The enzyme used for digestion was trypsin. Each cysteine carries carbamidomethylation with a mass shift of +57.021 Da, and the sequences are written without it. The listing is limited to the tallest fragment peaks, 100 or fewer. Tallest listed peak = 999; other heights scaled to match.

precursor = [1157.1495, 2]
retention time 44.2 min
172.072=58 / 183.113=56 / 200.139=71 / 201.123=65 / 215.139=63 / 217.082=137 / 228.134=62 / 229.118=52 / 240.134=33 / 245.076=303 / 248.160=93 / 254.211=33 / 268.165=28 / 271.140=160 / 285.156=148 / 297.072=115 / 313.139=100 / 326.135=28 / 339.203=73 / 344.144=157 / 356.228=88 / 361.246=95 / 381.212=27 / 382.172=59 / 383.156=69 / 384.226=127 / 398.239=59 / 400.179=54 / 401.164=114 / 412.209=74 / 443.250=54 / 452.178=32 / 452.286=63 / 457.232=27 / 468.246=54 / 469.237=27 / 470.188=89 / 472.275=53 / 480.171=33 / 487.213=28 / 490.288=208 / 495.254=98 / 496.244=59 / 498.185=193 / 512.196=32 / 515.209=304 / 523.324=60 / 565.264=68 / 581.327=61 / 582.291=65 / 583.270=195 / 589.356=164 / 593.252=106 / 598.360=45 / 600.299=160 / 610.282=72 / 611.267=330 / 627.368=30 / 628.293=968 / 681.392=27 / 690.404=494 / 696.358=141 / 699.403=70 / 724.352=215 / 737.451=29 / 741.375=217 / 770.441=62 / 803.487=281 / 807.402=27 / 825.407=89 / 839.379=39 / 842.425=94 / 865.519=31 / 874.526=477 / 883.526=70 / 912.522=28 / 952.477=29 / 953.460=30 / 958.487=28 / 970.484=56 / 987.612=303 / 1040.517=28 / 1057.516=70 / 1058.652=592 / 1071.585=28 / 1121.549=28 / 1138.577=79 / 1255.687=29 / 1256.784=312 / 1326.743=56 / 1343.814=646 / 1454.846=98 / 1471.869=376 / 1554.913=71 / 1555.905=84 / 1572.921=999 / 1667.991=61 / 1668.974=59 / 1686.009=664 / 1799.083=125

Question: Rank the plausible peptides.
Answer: {"DEVGNIITQSVVALAITVELTK": "almost certain, 99%"}

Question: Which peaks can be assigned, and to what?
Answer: {"172.07": "int. GN", "183.11": "int. TV-H2O", "200.14": "int. NI-CO", "201.12": "int. TV", "215.14": "int. IT", "217.08": "a2+", "228.13": "int. NI", "229.12": "int. EV", "245.08": "b2+", "248.16": "y2+", "271.14": "int. VGN", "285.16": "int. GNI", "326.14": "b3-H2O+", "344.14": "b3+", "361.25": "y3+", "383.16": "b4-H2O+", "384.23": "int. VGNI", "398.24": "int. GNII", "401.16": "b4+", "443.25": "int. ITVE", "472.28": "y4-H2O+", "487.21": "a5+", "490.29": "y4+", "498.19": "b5-NH3+", "515.21": "b5+", "589.36": "y5+", "600.30": "a6+", "610.28": "b6-H2O+", "611.27": "b6-NH3+", "628.29": "b6+", "690.40": "y6+", "724.35": "b7-NH3+", "741.38": "b7+", "803.49": "y7+", "825.41": "b8-NH3+", "842.43": "b8+", "874.53": "y8+", "952.48": "b9-H2O+", "953.46": "b9-NH3+", "970.48": "b9+", "987.61": "y9+", "1057.52": "b10+", "1058.65": "y10+", "1138.58": "b11-H2O+", "1256.78": "y12+", "1343.81": "y13+", "1454.85": "y14-NH3+", "1471.87": "y14+", "1554.91": "y15-H2O+", "1555.91": "y15-NH3+", "1572.92": "y15+", "1667.99": "y16-H2O+", "1668.97": "y16-NH3+", "1686.01": "y16+", "1799.08": "y17+"}

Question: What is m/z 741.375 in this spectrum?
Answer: Ion b7+ is the peak at m/z 741.375: the first 7 residues (DEVGNII), charge 1+.

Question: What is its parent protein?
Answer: 2-oxoglutarate:acceptor oxidoreductase (oorC, A0AAC8N103, Helicobacter pylori), residues 123 to 144; it is shared, with other genes numbering 1.

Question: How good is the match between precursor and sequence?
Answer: The expected m/z is 1157.1492, making the error +0.2 ppm.

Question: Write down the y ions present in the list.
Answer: y2, y3, y4, y5, y6, y7, y8, y9, y10, y12, y13, y14, y15, y16 and y17.